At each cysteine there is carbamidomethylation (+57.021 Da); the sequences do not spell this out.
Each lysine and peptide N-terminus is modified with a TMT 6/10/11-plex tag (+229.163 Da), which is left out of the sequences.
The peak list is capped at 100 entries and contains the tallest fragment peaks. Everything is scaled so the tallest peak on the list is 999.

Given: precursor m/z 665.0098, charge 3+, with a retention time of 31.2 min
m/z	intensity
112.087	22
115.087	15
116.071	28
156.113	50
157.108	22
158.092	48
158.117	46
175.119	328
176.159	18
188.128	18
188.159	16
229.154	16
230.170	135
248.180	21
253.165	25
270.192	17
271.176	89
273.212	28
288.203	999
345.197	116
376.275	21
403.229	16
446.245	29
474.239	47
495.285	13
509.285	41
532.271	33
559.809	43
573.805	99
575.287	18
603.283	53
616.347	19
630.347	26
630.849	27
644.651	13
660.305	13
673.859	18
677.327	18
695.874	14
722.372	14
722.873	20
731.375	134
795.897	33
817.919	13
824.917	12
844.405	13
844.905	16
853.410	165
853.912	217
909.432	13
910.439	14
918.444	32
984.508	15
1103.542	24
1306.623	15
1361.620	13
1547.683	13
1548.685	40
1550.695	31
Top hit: DEEGKELSDEDIR (0.99)
Formula: C77[13C]8H139N19[15N]2O33
Calculated monoisotopic mass: 1992.0053 Da
Precursor mass error: +1.1 ppm
Matched intensity: 82%
Cleavages seen: 12 of 12
From protein: Cytochrome P450, family 4, subfamily f, polypeptide 39 (Cyp4f39, Q8BGU0)
Taxon: Mus musculus
Precursor neutral mass: 1992.008 Da
Stretches of unproven order: none
Assignments:
imm R-17: 112.087
y1-18: 157.108
y1-17: 158.092
y1: 175.119
whole tag: 230.170
y2-18: 270.192
y2-17: 271.176
y2: 288.203
b1: 345.197
y3: 403.229
a2: 446.245
b2: 474.239
b5(2+): 509.285
y4: 532.271
b6(2+): 573.805
a3: 575.287
b3: 603.283
b7(2+): 630.347
b7(2+) iso1: 630.849
b4: 660.305
b8(2+): 673.859
y10(2+): 695.874
b9-18(2+): 722.372
b9-18(2+) iso1: 722.873
b9(2+): 731.375
b10(2+): 795.897
y12(2+): 824.917
b11-18(2+): 844.405
b11-17(2+): 844.905
b11(2+): 853.410
b11(2+) iso1: 853.912

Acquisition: Sample origin: Mus musculus. The peptides come from proteins digested with trypsin. Mass spectrometer Q Exactive, fragmentation HCD.